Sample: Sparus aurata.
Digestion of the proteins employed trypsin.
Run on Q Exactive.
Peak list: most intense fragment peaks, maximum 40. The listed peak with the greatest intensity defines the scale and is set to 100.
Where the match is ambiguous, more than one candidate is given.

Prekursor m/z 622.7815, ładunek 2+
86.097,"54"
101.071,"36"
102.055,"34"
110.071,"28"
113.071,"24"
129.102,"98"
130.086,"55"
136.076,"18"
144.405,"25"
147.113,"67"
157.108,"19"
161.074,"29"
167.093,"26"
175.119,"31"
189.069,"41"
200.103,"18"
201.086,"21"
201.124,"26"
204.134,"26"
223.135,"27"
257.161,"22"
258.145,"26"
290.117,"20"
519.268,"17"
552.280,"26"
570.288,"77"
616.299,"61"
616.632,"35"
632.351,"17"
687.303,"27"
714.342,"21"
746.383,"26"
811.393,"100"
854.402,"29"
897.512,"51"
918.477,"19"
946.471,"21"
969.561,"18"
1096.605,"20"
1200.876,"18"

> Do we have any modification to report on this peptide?
No reportable modification.

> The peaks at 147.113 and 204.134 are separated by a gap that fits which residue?
Subtraction gives 57.021, which matches the residue mass of glycine (G) (57.021).

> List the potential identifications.
GMTGSPGSPGPDGK [99%]

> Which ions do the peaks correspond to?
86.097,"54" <n/a>
101.071,"36" <n/a>
102.055,"34" <n/a>
110.071,"28" <n/a>
113.071,"24" <n/a>
129.102,"98" <y1-H2O>
130.086,"55" <y1-NH3>
136.076,"18" <n/a>
144.405,"25" <n/a>
147.113,"67" <y1>
157.108,"19" <n/a>
161.074,"29" <a2>
167.093,"26" <n/a>
175.119,"31" <n/a>
189.069,"41" <b2>
200.103,"18" <n/a>
201.086,"21" <n/a>
201.124,"26" <n/a>
204.134,"26" <y2>
223.135,"27" <n/a>
257.161,"22" <n/a>
258.145,"26" <n/a>
290.117,"20" <b3>
519.268,"17" <n/a>
552.280,"26" <y6-H2O>
570.288,"77" <y6>
616.299,"61" <n/a>
616.632,"35" <n/a>
632.351,"17" <n/a>
687.303,"27" <n/a>
714.342,"21" <y8>
746.383,"26" <n/a>
811.393,"100" <y9>
854.402,"29" <n/a>
897.512,"51" <n/a>
918.477,"19" <n/a>
946.471,"21" <n/a>
969.561,"18" <n/a>
1096.605,"20" <n/a>
1200.876,"18" <n/a>

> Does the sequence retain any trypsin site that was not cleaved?
There are none.